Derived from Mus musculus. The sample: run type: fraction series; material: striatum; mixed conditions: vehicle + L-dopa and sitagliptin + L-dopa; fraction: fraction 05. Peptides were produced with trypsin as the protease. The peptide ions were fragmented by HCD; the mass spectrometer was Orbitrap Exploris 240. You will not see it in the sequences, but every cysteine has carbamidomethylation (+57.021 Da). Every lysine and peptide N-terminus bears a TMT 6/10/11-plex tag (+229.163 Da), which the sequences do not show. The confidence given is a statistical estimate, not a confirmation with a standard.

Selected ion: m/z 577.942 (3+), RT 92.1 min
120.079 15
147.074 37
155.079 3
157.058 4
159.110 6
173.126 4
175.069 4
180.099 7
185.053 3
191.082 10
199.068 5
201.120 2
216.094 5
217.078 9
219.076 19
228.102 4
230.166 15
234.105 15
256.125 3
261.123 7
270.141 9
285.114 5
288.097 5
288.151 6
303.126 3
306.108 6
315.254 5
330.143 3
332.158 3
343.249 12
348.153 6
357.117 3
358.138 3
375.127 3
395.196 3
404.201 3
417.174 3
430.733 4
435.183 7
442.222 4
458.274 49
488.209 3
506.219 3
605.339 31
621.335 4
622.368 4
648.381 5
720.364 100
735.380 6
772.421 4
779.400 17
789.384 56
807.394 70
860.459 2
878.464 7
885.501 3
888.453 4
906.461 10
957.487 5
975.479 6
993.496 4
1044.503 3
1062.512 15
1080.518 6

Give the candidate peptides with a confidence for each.
IDFDSVSSIM[Oxidation]ASSQ [almost certain, 99%]

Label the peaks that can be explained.
120.08	imm(F)
147.07	y1
157.06	int SS-H2O
173.13	int SI-CO
175.07	int SS
191.08	int M[Oxidation]A-CO
201.12	int SI
216.09	y2-H2O
217.08	y2-NH3
219.08	int M[Oxidation]A
230.17	tag ion
234.11	y2
261.12	int IM[Oxidation]
270.14	int SSI-H2O
288.10	int M[Oxidation]AS-H2O
288.15	int SSI
303.13	y3-H2O
306.11	int M[Oxidation]AS
315.25	a1
330.14	int SIM[Oxidation]-H2O
332.16	int IM[Oxidation]A
343.25	b1
348.15	int SIM[Oxidation]
435.18	int SSIM[Oxidation]
458.27	b2
605.34	b3
720.36	b4
779.40	a5
789.38	b5-H2O
807.39	b5
878.46	a6
888.45	b6-H2O
906.46	b6
975.48	b7-H2O
993.50	b7
1062.51	b8-H2O
1080.52	b8

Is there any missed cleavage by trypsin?
None.

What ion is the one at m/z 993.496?
The m/z 993.496 peak is b7, meaning the first 7 residues (IDFDSVS), charge 1+.

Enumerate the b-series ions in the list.
b1, b2, b3, b4, b5, b6, b7 and b8.

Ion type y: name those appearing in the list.
y1 and y2.